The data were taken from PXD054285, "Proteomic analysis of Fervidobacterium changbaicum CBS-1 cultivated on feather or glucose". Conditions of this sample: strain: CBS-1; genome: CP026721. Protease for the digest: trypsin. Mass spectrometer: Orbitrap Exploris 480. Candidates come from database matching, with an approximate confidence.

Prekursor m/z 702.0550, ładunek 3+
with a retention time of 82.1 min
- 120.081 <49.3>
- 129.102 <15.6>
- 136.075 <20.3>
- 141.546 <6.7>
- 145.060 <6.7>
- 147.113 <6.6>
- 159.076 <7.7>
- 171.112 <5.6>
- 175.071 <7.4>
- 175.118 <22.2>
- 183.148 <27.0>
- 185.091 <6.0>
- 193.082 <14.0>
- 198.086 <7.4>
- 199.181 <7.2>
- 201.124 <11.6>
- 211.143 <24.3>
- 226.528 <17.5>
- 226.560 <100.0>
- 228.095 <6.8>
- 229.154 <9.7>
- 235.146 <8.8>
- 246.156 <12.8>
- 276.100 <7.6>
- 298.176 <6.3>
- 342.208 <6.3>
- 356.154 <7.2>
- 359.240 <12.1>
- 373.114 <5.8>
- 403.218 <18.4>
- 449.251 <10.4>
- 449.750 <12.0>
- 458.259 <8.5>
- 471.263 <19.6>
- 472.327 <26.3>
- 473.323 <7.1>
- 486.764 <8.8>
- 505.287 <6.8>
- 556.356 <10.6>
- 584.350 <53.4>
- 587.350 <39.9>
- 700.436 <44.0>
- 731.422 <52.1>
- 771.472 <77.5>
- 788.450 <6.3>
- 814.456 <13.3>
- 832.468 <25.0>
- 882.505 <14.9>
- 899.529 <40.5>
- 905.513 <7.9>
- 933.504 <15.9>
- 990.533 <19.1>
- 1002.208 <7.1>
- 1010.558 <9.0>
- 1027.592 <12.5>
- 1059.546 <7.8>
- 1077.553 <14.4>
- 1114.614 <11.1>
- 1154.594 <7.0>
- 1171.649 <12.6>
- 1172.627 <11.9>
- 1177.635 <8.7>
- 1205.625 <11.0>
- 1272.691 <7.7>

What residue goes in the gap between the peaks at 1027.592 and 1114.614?
Spacing 87.022 -> serine (S), residue mass 87.032.

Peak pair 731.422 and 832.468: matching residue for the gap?
The gap comes to 101.046. The residue that fits is threonine (T), residue mass 101.048.

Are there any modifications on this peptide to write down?
Negative.

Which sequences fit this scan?
RSNLLFTTGSQQALDLIAR
Probability: 99%

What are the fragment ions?
y7 771.47, b5 584.35, b6 731.42, Imm-F 120.08, y6 700.44, y8 899.53, y5 587.35, y4 472.33, b7 832.47, y1 175.12, b4 471.26, b9 990.53, b8 933.50, y8-NH3 882.51, b10 1077.55, b7-H2O 814.46, y2 246.16, y11 1171.65, y9 1027.59, y3 359.24, y10 1114.61, b11 1205.63, a5 556.36, y9-NH3 1010.56, b9-H2O++ 486.76, a11 1177.64, b8-H2O++ 458.26, a8 905.51, b10-H2O 1059.55, y12 1272.69, internal TG 159.08, y9-H2O++ 505.29, internal GS 145.06, y3-NH3 342.21